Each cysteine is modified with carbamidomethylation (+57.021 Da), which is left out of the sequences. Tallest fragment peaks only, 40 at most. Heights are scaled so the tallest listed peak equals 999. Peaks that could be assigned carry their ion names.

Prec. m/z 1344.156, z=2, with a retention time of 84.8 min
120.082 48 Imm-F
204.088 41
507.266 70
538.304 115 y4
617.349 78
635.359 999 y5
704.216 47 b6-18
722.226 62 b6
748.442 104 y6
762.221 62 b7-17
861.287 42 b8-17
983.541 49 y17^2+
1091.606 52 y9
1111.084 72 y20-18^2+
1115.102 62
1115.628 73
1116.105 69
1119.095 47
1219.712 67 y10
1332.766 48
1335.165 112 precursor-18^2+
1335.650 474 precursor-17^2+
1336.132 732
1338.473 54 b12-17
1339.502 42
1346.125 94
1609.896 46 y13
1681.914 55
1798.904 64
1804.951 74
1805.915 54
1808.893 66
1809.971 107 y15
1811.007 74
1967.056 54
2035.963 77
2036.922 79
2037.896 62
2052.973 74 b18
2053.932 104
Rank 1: QCCGTDGVEANYIKTEILPPFFK, high, 90%
Molecular formula: C120H183N29O37S2
Calculated monoisotopic mass: 2686.2771 Da
Backbone bonds with an ion: 8 of 22
From protein: Splicing factor 3B subunit 1 (SF3B1, O75533)
Organism: Homo sapiens
Stretches of unproven order: Q1-D6, G7-V8, E9-A10, N11-I13, T15-I17, P20-K23

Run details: The analysed material came from Homo sapiens. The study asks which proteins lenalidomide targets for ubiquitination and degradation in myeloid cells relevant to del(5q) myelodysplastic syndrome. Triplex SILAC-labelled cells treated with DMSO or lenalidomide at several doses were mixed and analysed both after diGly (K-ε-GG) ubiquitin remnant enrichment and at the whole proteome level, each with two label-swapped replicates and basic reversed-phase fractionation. Sample details: extract: whole proteome; method: triplex SILAC (light/medium/heavy), basic reversed-phase fractionation, Q Exactive; silac mix: light DMSO, medium lenalidomide 1 uM, heavy lenalidomide 10 uM; fraction: 20. Digestion was done with trypsin. The experiment used HCD for fragmentation.